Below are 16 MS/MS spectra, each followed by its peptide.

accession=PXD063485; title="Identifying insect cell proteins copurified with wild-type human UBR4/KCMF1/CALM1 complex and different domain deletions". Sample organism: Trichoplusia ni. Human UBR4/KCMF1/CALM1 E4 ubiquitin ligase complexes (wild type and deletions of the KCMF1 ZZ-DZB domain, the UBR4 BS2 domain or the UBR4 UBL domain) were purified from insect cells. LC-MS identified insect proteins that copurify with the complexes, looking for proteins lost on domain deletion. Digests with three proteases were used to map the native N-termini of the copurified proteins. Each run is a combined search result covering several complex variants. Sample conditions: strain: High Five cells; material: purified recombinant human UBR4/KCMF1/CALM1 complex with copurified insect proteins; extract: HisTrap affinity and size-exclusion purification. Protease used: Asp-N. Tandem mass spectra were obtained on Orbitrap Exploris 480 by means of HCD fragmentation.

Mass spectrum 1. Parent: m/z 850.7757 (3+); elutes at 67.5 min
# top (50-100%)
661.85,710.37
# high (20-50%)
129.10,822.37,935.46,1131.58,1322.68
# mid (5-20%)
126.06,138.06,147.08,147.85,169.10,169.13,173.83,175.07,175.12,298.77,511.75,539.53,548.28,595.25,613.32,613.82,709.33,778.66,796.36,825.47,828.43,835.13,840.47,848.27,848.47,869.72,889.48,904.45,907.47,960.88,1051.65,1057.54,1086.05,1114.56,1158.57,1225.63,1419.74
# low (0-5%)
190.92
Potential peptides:
#1 DVHQDLNIPVPPPASAANEPNAKR (confidence 0.90)
Precursor mass error: +2.6 ppm
Termini: one end was not made by the enzyme
Identified fragments: 169.10 is PA internal, 175.12 is y1, 595.25 is b5, 613.32 is y12^2, 661.85 is y13^2, 710.37 is y14^2, 822.37 is b7, 828.43 is y7, 907.47 is a8, 935.46 is b8, 1057.54 is y10, 1114.56 is b10-17, 1131.58 is b10, 1225.63 is y12, 1322.68 is y13, 1419.74 is y14

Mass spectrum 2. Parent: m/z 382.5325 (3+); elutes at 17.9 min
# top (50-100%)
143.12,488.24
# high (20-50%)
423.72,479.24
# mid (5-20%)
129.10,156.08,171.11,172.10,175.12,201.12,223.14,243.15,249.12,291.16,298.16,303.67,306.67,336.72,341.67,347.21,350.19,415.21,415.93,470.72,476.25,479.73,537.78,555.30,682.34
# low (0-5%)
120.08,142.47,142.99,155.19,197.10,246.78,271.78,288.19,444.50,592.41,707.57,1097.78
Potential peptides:
#1 AVEFSHRSGR (confidence 0.99)
Precursor mass error: +1.7 ppm
Termini: one end was not made by the enzyme
Identified fragments: 120.08 is imm F, 143.12 is a2, 171.11 is b2, 175.12 is y1, 298.16 is y5-17^2, 306.67 is y5^2, 341.67 is y6-17^2, 350.19 is y6^2, 415.21 is y7-17^2, 423.72 is y7^2, 479.24 is y8-18^2, 479.73 is y8-17^2, 488.24 is y8^2, 537.78 is y9^2, 682.34 is y6-17

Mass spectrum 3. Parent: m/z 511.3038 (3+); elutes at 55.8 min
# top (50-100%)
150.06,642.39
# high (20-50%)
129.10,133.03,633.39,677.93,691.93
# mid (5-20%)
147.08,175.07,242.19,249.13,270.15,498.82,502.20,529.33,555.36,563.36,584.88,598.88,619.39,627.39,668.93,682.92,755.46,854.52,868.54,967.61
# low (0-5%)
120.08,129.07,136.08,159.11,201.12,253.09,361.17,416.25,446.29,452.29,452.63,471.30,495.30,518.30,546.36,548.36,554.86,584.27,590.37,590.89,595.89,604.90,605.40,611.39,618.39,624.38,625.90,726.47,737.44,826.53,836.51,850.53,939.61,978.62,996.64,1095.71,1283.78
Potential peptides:
#1 SSLKLQKRLAASVM (confidence 0.99)
Precursor mass error: -1.3 ppm
Termini: one end was not made by the enzyme
Identified fragments: 147.08 is a2, 150.06 is y1, 175.07 is b2, 201.12 is SL internal, 242.19 is LK internal, 249.13 is y2, 270.15 is b3-18, 416.25 is b4, 471.30 is b8^2, 529.33 is b5, 563.36 is b10^2, 598.88 is b11^2, 633.39 is b12-18^2, 642.39 is b12^2, 682.92 is b13-18^2, 691.93 is b13^2, 1283.78 is b12

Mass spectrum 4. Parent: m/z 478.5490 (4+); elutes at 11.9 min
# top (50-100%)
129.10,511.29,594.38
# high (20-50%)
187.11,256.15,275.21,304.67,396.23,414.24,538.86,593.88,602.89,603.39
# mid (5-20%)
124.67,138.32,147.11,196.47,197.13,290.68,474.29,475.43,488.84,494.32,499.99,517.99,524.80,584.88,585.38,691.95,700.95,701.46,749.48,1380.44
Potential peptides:
#1 DVKAPPVQTTKSKKKKK (confidence 0.90)
Precursor mass error: -0.4 ppm
Termini: one end was not made by the enzyme
Identified fragments: 129.10 is y1-18, 147.11 is y1, 187.11 is a2, 197.13 is PV internal, 256.15 is b5^2, 275.21 is y2, 304.67 is b6^2, 396.23 is b4-18, 414.24 is b4, 499.99 is y13^3, 511.29 is b5, 538.86 is y9^2, 593.88 is y10-18^2, 594.38 is y10-17^2, 602.89 is y10^2, 603.39 is y10^2 13C, 691.95 is y12-18^2, 700.95 is y12^2, 749.48 is y13^2

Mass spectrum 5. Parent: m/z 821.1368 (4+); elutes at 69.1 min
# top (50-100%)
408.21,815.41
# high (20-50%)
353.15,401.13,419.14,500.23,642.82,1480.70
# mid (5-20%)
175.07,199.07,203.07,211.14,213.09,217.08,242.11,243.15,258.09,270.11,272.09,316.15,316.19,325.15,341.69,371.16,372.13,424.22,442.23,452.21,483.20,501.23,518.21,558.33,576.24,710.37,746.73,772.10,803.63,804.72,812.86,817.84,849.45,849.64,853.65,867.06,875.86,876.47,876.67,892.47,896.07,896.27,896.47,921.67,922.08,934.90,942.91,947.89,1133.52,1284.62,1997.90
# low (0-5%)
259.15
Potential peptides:
#1 DSSEVSSNTTNEGSRVYALPN[Deamidated]GTVPC[Carbamidomethyl]NKPLS (confidence 0.90)
Precursor mass error: +0.8 ppm
Identified fragments: 175.07 is a2, 199.07 is SE-18 internal, 203.07 is b2, 211.14 is LP internal, 213.09 is PN[Deamidated] internal, 217.08 is SE internal, 243.15 is NK internal, 258.09 is PC[Carbamidomethyl] internal, 270.11 is PN[Deamidated]G internal, 272.09 is b3-18, 316.15 is SEV internal, 316.19 is y3, 371.16 is PN[Deamidated]GT internal, 372.13 is PC[Carbamidomethyl]N internal, 401.13 is b4-18, 408.21 is y7^2, 419.14 is b4, 500.23 is PC[Carbamidomethyl]NK internal, 518.21 is b5, 558.33 is y5, 642.82 is y12^2, 710.37 is PC[Carbamidomethyl]NKPL internal, 815.41 is y7, 896.47 is y8-18, 942.91 is b18^2, 1284.62 is y12, 1997.90 is b19

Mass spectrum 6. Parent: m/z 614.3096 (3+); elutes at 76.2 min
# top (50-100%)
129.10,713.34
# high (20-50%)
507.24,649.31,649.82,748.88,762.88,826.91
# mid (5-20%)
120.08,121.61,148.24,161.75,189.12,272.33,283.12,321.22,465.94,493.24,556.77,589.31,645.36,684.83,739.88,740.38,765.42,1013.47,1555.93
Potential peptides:
#1 MREC[Carbamidomethyl]ISVHVGQAGVQIG (confidence 0.90)
Precursor mass error: -0.8 ppm
Termini: one end was not made by the enzyme
Identified fragments: 189.12 is y2, 507.24 is b8^2, 556.77 is b9^2, 649.31 is b11^2, 649.82 is b11^2 13C, 684.83 is b12^2, 713.34 is b13^2, 762.88 is b14^2, 826.91 is b15^2, 1013.47 is b8

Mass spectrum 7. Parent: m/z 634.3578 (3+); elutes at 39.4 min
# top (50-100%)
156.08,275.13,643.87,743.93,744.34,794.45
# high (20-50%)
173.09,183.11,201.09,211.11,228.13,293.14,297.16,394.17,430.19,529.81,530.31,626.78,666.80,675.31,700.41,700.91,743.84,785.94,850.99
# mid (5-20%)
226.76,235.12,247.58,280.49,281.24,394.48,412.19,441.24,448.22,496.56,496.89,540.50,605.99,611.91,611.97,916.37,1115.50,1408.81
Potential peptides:
#1 EALTSLVERKQKTRNQ (confidence 0.90)
Precursor mass error: +1.3 ppm
Termini: one end was not made by the enzyme
Identified fragments: 173.09 is a2, 201.09 is b2, 529.81 is y8^2, 643.87 is y10^2, 700.41 is y11^2, 700.91 is y11^2 13C, 743.93 is y12^2, 785.94 is y13-17^2, 794.45 is y13^2, 850.99 is y14^2

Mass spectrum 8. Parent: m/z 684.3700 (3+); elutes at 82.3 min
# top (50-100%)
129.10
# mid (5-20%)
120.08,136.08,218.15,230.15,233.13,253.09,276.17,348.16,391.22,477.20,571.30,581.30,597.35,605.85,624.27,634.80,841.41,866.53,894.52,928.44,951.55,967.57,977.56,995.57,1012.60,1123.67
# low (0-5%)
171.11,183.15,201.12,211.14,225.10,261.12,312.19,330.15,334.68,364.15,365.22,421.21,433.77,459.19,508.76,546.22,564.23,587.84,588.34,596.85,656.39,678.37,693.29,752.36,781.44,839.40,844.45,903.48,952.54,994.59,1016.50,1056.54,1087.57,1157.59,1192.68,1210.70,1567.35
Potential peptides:
#1 LWRDIPLTKSPYSEFKA (confidence 0.98)
Precursor mass error: -0.3 ppm
Termini: one end was not made by the enzyme
Identified fragments: 120.08 is imm F, 136.08 is imm Y, 183.15 is IP-28 internal, 201.12 is y2-17, 211.14 is IP internal, 218.15 is y2, 230.15 is TK internal, 233.13 is PY-28 internal, 261.12 is PY internal, 276.17 is FK internal, 312.19 is PLT internal, 330.15 is SPY-18 internal, 348.16 is SPY internal, 364.15 is SEF internal, 365.22 is y3, 391.22 is b6^2, 421.21 is y7^2, 477.20 is PYSE internal, 571.30 is b4, 581.30 is y5, 596.85 is b10-18^2, 605.85 is b10^2, 624.27 is PYSEF internal, 678.37 is parent-18^3, 752.36 is PYSEFK internal, 781.44 is b6, 841.41 is y7, 866.53 is a7, 894.52 is b7, 928.44 is y8, 967.57 is a8, 977.56 is b8-18, 995.57 is b8, 1056.54 is y9, 1123.67 is b9, 1157.59 is y10, 1192.68 is b10-18, 1210.70 is b10

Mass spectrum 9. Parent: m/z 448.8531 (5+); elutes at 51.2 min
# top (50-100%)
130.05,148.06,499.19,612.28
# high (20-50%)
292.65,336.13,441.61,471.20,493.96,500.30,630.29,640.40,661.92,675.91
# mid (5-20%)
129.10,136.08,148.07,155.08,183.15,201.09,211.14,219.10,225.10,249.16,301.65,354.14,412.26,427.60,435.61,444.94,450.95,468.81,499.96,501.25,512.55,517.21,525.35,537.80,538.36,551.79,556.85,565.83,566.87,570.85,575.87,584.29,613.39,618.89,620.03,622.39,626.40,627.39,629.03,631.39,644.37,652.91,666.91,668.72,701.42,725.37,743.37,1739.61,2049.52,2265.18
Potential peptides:
#1 ESHYLLPLGRKKGAKLTEAE (confidence 0.90)
Precursor mass error: -1.5 ppm
Termini: one end was not made by the enzyme
Identified fragments: 130.05 is y1-18, 136.08 is imm Y, 148.06 is y1, 183.15 is LP-28 internal, 201.09 is y2-18, 211.14 is LP internal, 219.10 is y2, 225.10 is SH internal, 336.13 is b3-18, 354.14 is b3, 499.19 is b4-18, 499.96 is y14^3, 500.30 is y14^3 13C, 501.25 is SHYL internal, 517.21 is b4, 612.28 is b5-18, 630.29 is b5, 644.37 is y12^2, 725.37 is b6-18, 743.37 is b6

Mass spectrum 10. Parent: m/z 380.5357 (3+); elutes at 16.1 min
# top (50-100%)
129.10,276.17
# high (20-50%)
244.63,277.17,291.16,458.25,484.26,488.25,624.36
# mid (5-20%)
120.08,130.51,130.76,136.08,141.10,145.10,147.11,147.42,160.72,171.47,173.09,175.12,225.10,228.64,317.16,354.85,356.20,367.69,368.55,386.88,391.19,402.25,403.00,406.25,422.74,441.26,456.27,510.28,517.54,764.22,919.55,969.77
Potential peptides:
#1 GGARAAPAPDTR (confidence 0.99)
Precursor mass error: +0.8 ppm
Termini: one end was not made by the enzyme
Identified fragments: 175.12 is y1, 244.63 is y4^2, 276.17 is y2, 291.16 is b7^2, 391.19 is y3, 456.27 is a6, 484.26 is b6, 488.25 is y4

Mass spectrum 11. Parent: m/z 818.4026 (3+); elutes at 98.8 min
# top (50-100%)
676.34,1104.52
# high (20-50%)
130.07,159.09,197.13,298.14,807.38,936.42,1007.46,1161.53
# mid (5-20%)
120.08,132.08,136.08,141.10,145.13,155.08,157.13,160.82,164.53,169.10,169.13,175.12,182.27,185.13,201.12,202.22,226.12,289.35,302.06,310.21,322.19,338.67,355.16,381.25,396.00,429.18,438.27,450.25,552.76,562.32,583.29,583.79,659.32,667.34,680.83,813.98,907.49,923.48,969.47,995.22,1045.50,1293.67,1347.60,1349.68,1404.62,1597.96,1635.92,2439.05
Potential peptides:
#1 IAPVIQDNPTGWGPAEMPEQFR (confidence 0.99)
Precursor mass error: +0.6 ppm
Termini: one end was not made by the enzyme
Identified fragments: 120.08 is imm F, 141.10 is AP-28 internal, 155.08 is GP internal, 157.13 is a2, 159.09 is imm W, 169.10 is AP internal, 169.13 is PV-28 internal, 175.12 is y1, 185.13 is b2, 197.13 is PV internal, 226.12 is GPA internal, 298.14 is PAE internal, 310.21 is PVI internal, 322.19 is y2, 338.67 is y5^2, 355.16 is PEQ internal, 381.25 is b4, 429.18 is PAEM internal, 438.27 is PVIQ internal, 450.25 is y3, 552.76 is y9^2, 659.32 is y5-17, 667.34 is PVIQDN internal, 676.34 is y5, 807.38 is y6, 936.42 is y7, 1007.46 is y8, 1104.52 is y9, 1161.53 is y10, 1347.60 is y11, 1349.68 is b13, 1404.62 is y12

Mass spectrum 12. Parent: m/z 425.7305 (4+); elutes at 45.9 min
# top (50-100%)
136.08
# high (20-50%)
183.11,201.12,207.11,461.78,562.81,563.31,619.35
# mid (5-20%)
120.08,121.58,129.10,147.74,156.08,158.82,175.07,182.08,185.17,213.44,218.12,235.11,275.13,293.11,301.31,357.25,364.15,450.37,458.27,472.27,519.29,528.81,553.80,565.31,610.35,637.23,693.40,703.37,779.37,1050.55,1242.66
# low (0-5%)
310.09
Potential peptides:
#1 AYEVLSDTKKRQVY (confidence 0.99)
Precursor mass error: -0.7 ppm
Termini: one end was not made by the enzyme
Identified fragments: 136.08 is imm Y, 182.08 is y1, 183.11 is LS-18 internal, 201.12 is LS internal, 207.11 is a2, 235.11 is b2, 293.11 is YE internal, 364.15 is b3, 461.78 is y7^2, 519.29 is y8^2, 553.80 is y9-18^2, 562.81 is y9^2, 563.31 is y9^2 13C, 565.31 is y4, 610.35 is y10-18^2, 619.35 is y10^2, 693.40 is y5

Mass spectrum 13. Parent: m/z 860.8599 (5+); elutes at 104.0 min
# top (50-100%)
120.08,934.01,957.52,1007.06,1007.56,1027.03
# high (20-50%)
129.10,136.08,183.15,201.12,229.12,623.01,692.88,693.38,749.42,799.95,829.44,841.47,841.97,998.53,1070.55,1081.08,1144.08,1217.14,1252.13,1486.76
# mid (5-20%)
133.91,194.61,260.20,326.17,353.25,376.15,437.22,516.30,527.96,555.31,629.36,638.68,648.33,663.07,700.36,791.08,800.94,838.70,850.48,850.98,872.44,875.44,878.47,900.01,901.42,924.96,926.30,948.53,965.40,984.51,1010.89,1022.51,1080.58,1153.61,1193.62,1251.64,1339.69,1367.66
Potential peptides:
#1 DTKRKTSITPQQITTVDVFSGEPLGIFKASTEQNYGTKL selected as M+1 (confidence 0.90)
Identified fragments: 120.08 is imm F, 136.08 is imm Y, 201.12 is y4-17^2, 260.20 is y2, 516.30 is b9^2, 623.01 is y17^3, 638.68 is b17^3, 692.88 is b12^2, 693.38 is b12^2 13C, 749.42 is b13^2, 799.95 is b14^2, 841.47 is b15-18^2, 841.97 is b15-17^2, 850.48 is b15^2, 850.98 is b15^2 13C, 900.01 is b16^2, 934.01 is y17^2, 957.52 is b17^2, 998.53 is y18^2, 1007.06 is b18^2, 1007.56 is b18^2 13C, 1027.03 is y19^2, 1070.55 is y20^2, 1144.08 is y21^2, 1193.62 is y22^2, 1217.14 is b22^2, 1339.69 is y12, 1486.76 is y13

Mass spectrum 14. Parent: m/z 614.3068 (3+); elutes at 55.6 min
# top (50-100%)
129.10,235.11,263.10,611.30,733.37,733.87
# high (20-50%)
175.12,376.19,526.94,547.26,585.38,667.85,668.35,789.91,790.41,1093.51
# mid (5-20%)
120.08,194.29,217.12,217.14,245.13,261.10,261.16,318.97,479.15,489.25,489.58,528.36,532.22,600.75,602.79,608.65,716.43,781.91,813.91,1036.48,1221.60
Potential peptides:
#1 DFIMIKGC[Carbamidomethyl]C[Carbamidomethyl]MGPKKR (confidence 0.99)
Precursor mass error: +0.3 ppm
Termini: one end was not made by the enzyme
Identified fragments: 120.08 is imm F, 175.12 is y1, 217.14 is IM-28 internal, 235.11 is a2, 245.13 is IM internal, 261.16 is FI internal, 263.10 is b2, 376.19 is b3, 489.25 is y12^3, 489.58 is y12^3 13C, 526.94 is y13^3, 528.36 is y4, 547.26 is y9^2, 585.38 is y5, 602.79 is y10-17^2, 611.30 is y10^2, 667.85 is y11^2, 668.35 is y11^2 13C, 716.43 is y6, 733.37 is y12^2, 733.87 is y12^2 13C, 789.91 is y13^2, 790.41 is y13^2 13C, 1036.48 is y8, 1093.51 is y9, 1221.60 is y10

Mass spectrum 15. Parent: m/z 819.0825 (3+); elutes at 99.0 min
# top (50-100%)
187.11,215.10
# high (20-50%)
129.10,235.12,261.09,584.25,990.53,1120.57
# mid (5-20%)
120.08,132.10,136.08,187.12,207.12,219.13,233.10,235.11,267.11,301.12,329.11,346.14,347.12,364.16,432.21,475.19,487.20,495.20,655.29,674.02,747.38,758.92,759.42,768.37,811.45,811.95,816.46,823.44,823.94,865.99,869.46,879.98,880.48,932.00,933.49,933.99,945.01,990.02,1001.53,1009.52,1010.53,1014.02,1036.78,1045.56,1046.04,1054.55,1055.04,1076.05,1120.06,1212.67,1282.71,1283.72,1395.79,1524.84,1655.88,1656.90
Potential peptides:
#1 DVMELEDSARGKLLQLAPHEMA selected as M+2 (confidence 0.90)
Identified fragments: 187.11 is a2, 207.12 is PH-28 internal, 215.10 is b2, 233.10 is ME-28 internal, 235.12 is PH internal, 261.09 is ME internal, 267.11 is HE internal, 346.14 is b3, 364.16 is PHE internal, 475.19 is b4, 487.20 is y4, 495.20 is PHEM internal, 584.25 is y5, 655.29 is y6, 759.42 is y14-17^2, 768.37 is y7, 811.45 is y15^2, 811.95 is y15^2 13C, 933.49 is y17^2, 933.99 is y17^2 13C, 990.02 is y18^2, 990.53 is y18^2 13C, 1009.52 is y9, 1010.53 is y9 13C, 1054.55 is y19^2, 1055.04 is y19^2 13C, 1120.06 is y20^2, 1120.57 is y20^2 13C

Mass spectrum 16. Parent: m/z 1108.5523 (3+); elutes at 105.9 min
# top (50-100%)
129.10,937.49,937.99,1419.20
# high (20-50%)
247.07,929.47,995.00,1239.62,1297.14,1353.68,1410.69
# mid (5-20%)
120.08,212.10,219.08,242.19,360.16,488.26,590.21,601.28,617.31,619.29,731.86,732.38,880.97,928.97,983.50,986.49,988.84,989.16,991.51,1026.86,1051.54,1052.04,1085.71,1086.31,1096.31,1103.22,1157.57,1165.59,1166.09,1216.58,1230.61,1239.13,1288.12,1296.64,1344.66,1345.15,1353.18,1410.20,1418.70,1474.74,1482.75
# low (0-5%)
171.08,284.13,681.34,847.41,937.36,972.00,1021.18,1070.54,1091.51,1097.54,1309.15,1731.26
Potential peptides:
#1 DMLKMLDFNNIN[Deamidated]GLQLTQPATQGGYGGRRN (confidence 0.90)
Precursor mass error: +4.9 ppm
Identified fragments: 120.08 is imm F, 219.08 is a2, 242.19 is LK internal, 247.07 is b2, 360.16 is b3, 488.26 is b4, 601.28 is b5-18, 617.31 is y12^2, 619.29 is b5, 681.34 is y13^2, 731.86 is y14^2, 732.38 is b6, 847.41 is b7, 928.97 is y18-17^2, 929.47 is y18-17^2 13C, 937.49 is y18^2, 937.99 is y18^2 13C, 986.49 is y19-17^2, 988.84 is y27^3, 995.00 is y19^2, 1051.54 is y20^2, 1052.04 is y20^2 13C, 1165.59 is y22^2, 1166.09 is y22^2 13C, 1216.58 is y12-17, 1230.61 is y23-17^2, 1239.13 is y23^2, 1239.62 is y23^2 13C, 1288.12 is y24-17^2, 1296.64 is y24^2, 1297.14 is y24^2 13C, 1353.18 is y25^2, 1353.68 is y25^2 13C, 1410.20 is y26-17^2, 1410.69 is y26-17^2 13C, 1418.70 is y26^2, 1419.20 is y26^2 13C, 1482.75 is y27^2